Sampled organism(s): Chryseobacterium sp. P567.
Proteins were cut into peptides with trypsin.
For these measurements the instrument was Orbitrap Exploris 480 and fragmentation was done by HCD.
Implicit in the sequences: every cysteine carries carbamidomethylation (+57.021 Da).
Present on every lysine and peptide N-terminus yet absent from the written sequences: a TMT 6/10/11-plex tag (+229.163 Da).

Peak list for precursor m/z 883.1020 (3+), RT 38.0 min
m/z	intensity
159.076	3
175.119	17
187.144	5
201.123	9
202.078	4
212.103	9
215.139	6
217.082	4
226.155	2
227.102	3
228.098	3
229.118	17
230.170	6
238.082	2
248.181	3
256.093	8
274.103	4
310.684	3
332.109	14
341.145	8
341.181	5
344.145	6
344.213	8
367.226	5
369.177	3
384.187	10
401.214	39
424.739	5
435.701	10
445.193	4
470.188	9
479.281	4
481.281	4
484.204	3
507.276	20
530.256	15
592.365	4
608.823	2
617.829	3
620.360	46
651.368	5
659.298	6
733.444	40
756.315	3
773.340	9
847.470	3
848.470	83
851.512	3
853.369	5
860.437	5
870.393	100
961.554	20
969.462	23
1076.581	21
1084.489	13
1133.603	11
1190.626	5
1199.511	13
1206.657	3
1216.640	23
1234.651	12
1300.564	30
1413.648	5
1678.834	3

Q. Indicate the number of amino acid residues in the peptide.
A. Residues: 21.

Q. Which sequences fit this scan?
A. NYLIDIDGTITDDVPNEEPER
Posterior probability: 99%

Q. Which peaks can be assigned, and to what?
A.
870.393  y7+
848.470  b5+
620.360  b3+
733.444  b4+
401.214  y3+
1300.564  y11+
969.462  y8+
1216.640  b9-H2O+
1076.581  b7+
507.276  b2+
961.554  b6+
175.119  y1+
229.118  internal ID
530.256  y4+
332.109  internal TDD
1084.489  y9+
1199.511  y10+
1234.651  b9+
1133.603  b8+
384.187  y3-NH3+
435.701  y7++
470.188  internal PNEE
201.123  internal ID-CO
773.340  y6+
212.103  internal PN
344.213  b1+
256.093  internal DGT-H2O
341.145  internal PNE
344.145  internal DID
215.139  internal TI
230.170  cleaved tag
659.298  y5+
853.369  y7-NH3+
187.144  internal TI-CO
1413.648  y12+
217.082  internal TD
445.193  internal ITDD
274.103  internal DGT
592.365  a3+
479.281  a2+
1206.657  a9+
1678.834  b13+
159.076  internal GT
756.315  y6-NH3+
227.102  internal EP